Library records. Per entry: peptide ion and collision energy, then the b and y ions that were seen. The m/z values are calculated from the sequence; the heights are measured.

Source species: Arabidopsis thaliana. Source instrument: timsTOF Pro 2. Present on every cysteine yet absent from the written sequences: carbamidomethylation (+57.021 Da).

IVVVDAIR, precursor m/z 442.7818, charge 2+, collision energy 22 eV
672.404=100% [y6]
573.336=52% [y5]
312.228=32% [b3]
359.240=26% [y3]
771.472=23% [y7]
474.267=18% [y4]

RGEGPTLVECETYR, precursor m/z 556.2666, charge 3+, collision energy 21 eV
429.177=100% [y6++]
364.655=79% [y5++]
338.182=76% [y2]
598.294=72% [b6]
728.303=70% [y5]
810.447=61% [b8]
711.378=59% [b7]
439.230=59% [y3]
568.273=58% [y4]
550.264=56% [b10++]
956.414=54% [y7]
857.346=52% [y6]
400.194=52% [b4]
356.193=51% [b7++]
939.489=46% [b9]
405.727=42% [b8++]
478.711=33% [y7++]

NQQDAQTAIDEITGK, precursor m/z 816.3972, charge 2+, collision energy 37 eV
486.194=100% [b4]
685.290=96% [b6]
662.336=93% [y6]
418.266=82% [y4]
1146.600=79% [y11]
775.420=78% [y7]
846.457=71% [y8]
1261.627=69% [y12]
557.231=49% [b5]
1075.563=47% [y10]
1327.612=46% [b12]

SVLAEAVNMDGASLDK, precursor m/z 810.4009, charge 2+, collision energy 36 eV
371.229=100% [b4]
1049.493=84% [y10]
300.192=68% [b3]
836.382=62% [y8]
1249.573=58% [y12]
590.314=55% [y6]
705.341=52% [y7]
1120.530=52% [y11]
1245.578=49% [b13]
1087.509=42% [b11]
950.425=34% [y9]
1320.610=28% [y13]
375.224=22% [y3]

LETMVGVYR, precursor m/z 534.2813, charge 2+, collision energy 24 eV
825.429=100% [y7]
344.182=92% [b3]
954.471=84% [y8]
475.222=83% [b4]
494.272=80% [y4]
593.341=71% [y5]
574.291=60% [b5]
724.381=48% [y6]
243.134=19% [b2]

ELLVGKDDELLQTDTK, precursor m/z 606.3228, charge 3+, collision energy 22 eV
592.294=100% [y5]
787.917=91% [y14++]
818.462=64% [y7]
705.378=61% [y6]
681.841=61% [y12++]
999.499=46% [b9]

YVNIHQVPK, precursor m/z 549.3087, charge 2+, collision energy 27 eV
263.139=100% [b2]
721.436=90% [y6]
627.325=82% [b5]
835.478=72% [y7]
377.182=62% [b3]
854.452=61% [b7]
755.383=61% [b6]
934.547=58% [y8]
608.352=45% [y5]

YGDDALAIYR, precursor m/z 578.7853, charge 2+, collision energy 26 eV
522.183=100% [b5]
522.303=59% [y4]
451.266=50% [y3]
993.500=43% [y9]
635.388=39% [y5]
706.425=38% [y6]
936.479=35% [y8]
336.119=33% [b3]
635.267=22% [b6]
821.452=17% [y7]
451.146=11% [b4]

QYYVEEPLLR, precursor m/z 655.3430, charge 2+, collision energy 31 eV
288.203=100% [y2]
498.340=86% [y4]
756.425=82% [y6]
855.493=61% [y7]
455.193=54% [b3]
1018.557=47% [y8]

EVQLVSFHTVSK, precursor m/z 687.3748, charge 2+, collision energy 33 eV
470.261=100% [b4]
569.329=71% [b5]
357.177=70% [b3]
1145.631=64% [y10]
1017.573=53% [y9]
571.320=47% [y5]
718.388=27% [y6]
904.489=22% [y8]
805.420=15% [y7]

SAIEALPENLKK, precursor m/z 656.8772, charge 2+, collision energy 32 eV
472.240=100% [b5]
401.203=61% [b4]
1041.594=56% [y9]
912.551=53% [y8]
728.430=45% [y6]
841.514=36% [y7]